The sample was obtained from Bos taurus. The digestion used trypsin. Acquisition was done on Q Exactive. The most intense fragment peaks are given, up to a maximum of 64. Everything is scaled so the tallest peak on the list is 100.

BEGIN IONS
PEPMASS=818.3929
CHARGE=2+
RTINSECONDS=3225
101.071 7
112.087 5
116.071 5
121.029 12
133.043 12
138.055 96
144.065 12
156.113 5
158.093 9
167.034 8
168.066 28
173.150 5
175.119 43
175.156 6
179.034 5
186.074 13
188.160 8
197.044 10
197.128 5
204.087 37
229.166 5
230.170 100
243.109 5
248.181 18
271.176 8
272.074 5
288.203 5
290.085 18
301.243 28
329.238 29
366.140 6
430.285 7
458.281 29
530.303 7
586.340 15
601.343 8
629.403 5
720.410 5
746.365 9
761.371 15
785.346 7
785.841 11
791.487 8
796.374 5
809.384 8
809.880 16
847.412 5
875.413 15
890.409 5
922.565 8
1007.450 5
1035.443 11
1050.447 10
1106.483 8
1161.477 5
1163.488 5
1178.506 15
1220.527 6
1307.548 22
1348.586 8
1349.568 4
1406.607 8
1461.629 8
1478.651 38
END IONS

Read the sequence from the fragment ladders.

The precursor's neutral mass is 1634.771 Da, given m/z 818.3929 and charge 2+.

Beginning at water plus a proton (19.018), read the y ions from the C-terminus:
y1 175.119: +156.101 = R
y2 288.203: +113.084 = L/I
y? 530.303: +242.100 = possibly N + Q
y? 601.343: +71.040 = A
y? 761.371: +160.028 = C(+57.02)
y? 890.409: +129.038 = E
y? 1050.447: +160.038 = C(+57.02)
y? 1178.506: +128.059 = Q
y? 1307.548: +129.042 = E
Delta mass, final y ion to intact peptide (MH+): 328.23 = V with the terminal +229.16

Series: b; read from: N-terminus; start: a proton (1.007):
b1 329.238: +328.231 = V with the terminal +229.16
b2 458.281: +129.043 = E
b3 586.340: +128.059 = Q
b4 746.365: +160.025 = C(+57.02)
b5 875.413: +129.048 = E
b6 1035.443: +160.030 = C(+57.02)
b7 1106.483: +71.040 = A
b? 1220.527: +114.044 = possibly N, or G + G
b? 1348.586: +128.059 = Q
From the final b ion to the whole peptide (MH+ minus water): 269.18 = possibly L/I + R

These singly charged ions give only part of the sequence: (tmt)-VEQC(cam)EC(cam)A<gap 114.044>QLR. Read L as L or I.

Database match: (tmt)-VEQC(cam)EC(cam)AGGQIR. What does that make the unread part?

The gap of 114.044 is GG, calculated 114.043.
Whole peptide: calculated 1634.771 Da, measured 1634.771.

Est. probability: 0.99
Labelled peaks: y1 (175.119) | y2 (288.203) | y5 (530.303) | y6 (601.343) | y7 (761.371) | y8 (890.409) | y9 (1050.447) | y10 (1178.506) | y11 (1307.548) | b1 (329.238) | b2 (458.281) | b3 (586.340) | b4 (746.365) | b5 (875.413) | b6 (1035.443) | b7 (1106.483) | b9 (1220.527) | b10 (1348.586) | y1-NH3 (158.093) | y2-NH3 (271.176) | y10-NH3 (1161.477) | a1 (301.243) | a2 (430.285) | a6 (1007.450) | parent-H2O++ (809.384) | parent-NH3++ (809.880) | internal GGQ (243.109) | Q immonium (101.071) | R-NH3 immonium (112.087) | C(cam) immonium (133.043) | whole tag (230.170)